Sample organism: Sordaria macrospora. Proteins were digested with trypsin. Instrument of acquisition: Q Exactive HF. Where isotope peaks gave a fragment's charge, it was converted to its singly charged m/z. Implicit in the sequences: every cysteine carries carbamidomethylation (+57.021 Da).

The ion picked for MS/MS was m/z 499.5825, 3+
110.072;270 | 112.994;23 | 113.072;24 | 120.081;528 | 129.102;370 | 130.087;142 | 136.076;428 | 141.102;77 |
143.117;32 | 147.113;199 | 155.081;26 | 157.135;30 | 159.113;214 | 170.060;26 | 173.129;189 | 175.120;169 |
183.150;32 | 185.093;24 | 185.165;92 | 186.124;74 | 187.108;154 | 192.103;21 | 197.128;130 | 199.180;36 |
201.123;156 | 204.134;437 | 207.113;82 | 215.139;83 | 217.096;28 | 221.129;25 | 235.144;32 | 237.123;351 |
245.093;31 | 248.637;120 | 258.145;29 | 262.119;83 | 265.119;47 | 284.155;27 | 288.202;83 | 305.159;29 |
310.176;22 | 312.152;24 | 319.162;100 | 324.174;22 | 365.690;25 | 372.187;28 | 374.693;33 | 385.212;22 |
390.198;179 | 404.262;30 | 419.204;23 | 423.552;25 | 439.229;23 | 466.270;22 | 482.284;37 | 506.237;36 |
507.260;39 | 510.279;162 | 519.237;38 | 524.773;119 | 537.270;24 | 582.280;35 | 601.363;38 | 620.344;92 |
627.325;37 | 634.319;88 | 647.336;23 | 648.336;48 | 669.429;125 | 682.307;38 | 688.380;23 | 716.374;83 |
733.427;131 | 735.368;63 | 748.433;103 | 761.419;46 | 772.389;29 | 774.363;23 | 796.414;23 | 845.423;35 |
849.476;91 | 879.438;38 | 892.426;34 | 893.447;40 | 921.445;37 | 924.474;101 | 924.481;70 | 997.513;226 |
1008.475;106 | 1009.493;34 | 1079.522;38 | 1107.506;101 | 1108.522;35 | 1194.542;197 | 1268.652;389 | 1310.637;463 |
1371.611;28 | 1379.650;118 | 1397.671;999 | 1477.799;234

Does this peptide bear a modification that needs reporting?
None to report.

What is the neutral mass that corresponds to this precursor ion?
1495.726 Da, where the mass equals 3 times (m/z − 1.00728).

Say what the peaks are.
1397.67 y12, 120.08 imm F, 1310.64 y11, 204.13 y2, 136.08 imm Y, 129.10 y1-18, 159.11 a2, 147.11 y1, 390.20 y4, 187.11 b2, 130.09 y1-17, 524.77 y9^2+, 1379.65 y12-18, 319.16 y3, 186.12 y2-18, 682.31 y6, 519.24 y5, 506.24 int SFDR, 582.28 y10^2+, 372.19 y4-18, 419.20 int FDR

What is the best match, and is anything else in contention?
1. VSFDRPIYEADGK [99%]

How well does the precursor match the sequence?
Compared with the calculated m/z (499.5842), the error amounts to -3.4 ppm.

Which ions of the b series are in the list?
b2.

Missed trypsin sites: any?
Count: 0.

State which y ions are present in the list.
y1, y2, y3, y4, y5, y6, y9, y10, y11 and y12.